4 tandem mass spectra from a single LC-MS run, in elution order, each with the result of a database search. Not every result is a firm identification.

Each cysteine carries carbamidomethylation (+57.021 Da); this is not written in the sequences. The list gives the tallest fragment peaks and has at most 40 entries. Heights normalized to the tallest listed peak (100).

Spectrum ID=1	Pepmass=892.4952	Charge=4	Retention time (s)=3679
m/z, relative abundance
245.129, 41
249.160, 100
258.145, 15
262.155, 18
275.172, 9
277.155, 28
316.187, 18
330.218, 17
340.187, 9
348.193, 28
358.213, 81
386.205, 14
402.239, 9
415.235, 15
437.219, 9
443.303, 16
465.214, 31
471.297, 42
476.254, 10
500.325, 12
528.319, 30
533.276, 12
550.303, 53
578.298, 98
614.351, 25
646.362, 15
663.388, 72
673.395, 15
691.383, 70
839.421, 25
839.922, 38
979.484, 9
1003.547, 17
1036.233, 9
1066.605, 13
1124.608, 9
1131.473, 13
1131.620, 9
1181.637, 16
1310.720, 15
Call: YIAIVSTTVETKEPEKEIRPALELLEPIEQK, probability 0.60
Peak identities: {"249.160": "a2", "258.145": "y2-NH3", "275.172": "y2", "277.155": "b2", "340.187": "int. LEP", "348.193": "b3", "386.205": "y3-H2O", "614.351": "y5", "1036.233": "y27+++", "1066.605": "y18++"}

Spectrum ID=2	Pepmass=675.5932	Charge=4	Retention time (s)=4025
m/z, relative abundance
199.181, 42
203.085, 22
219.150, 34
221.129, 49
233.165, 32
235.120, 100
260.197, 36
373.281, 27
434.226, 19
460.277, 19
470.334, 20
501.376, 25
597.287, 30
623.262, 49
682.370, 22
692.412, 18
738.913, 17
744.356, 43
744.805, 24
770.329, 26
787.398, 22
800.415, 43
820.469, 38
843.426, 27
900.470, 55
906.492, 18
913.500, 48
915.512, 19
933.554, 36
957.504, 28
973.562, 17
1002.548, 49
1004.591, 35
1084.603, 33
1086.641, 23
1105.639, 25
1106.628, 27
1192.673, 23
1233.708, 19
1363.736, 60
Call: TDPHLCDFLETHFLDEEVKLIK, probability 0.90
Precursor mass error: +4.6 ppm; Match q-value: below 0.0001
Peak identities: {"260.197": "y2", "373.281": "y3", "501.376": "y4", "973.562": "y8", "1086.641": "y9", "1233.708": "y10"}
Likely interfering peptide: MAVTFIGNSTAIQELFKR/3 at m/z 676.03, with b2 203.085, y5 692.412, y6 820.469, y7 933.554, y8 1004.591, y9 1105.639, y10 1192.673, y12 1363.736

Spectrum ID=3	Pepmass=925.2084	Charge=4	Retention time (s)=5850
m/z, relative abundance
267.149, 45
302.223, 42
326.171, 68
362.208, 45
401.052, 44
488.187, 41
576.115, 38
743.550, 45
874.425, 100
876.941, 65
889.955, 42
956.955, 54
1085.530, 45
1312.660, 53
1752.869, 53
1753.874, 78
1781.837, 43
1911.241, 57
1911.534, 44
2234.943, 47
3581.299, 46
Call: YVVFFFYPLDFTFVCPTEIIAFSDRAEEFK, probability 0.60
Peak identities: {"326.171": "int. PLD", "362.208": "b3", "876.941": "y15++", "956.955": "y16++", "1312.660": "y11", "1752.869": "y15", "1753.874": "y15 13C"}

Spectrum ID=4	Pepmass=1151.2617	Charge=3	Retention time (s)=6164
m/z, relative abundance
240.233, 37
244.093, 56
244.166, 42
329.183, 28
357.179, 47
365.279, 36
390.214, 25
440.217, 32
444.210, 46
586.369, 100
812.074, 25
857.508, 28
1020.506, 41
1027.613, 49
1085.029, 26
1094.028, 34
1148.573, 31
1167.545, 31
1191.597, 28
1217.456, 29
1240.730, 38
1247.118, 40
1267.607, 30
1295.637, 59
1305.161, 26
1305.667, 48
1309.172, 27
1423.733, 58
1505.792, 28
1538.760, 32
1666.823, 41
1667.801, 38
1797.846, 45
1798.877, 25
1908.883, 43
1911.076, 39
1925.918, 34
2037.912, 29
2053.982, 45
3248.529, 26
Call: TVQDLTSVVQTLLQQMQDKFQTMSDQIIGR, probability 0.90
Precursor mass error: +4.2 ppm; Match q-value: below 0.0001
Peak identities: {"329.183": "b3", "357.179": "int. QDL", "444.210": "b4", "586.369": "y5", "1020.506": "y9", "1148.573": "y10", "1295.637": "y11", "1423.733": "y12", "1538.760": "y13", "1666.823": "y14", "1797.846": "y15", "1908.883": "y16-NH3", "1925.918": "y16", "2053.982": "y17"}

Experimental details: Sample origin: Homo sapiens. The sample: strain: MDA-MB-231; material: conditioned medium (secretome); health: breast cancer; time: 48 h conditioning. Proteolysis: trypsin. Measurements were performed with Q Exactive HF as the instrument.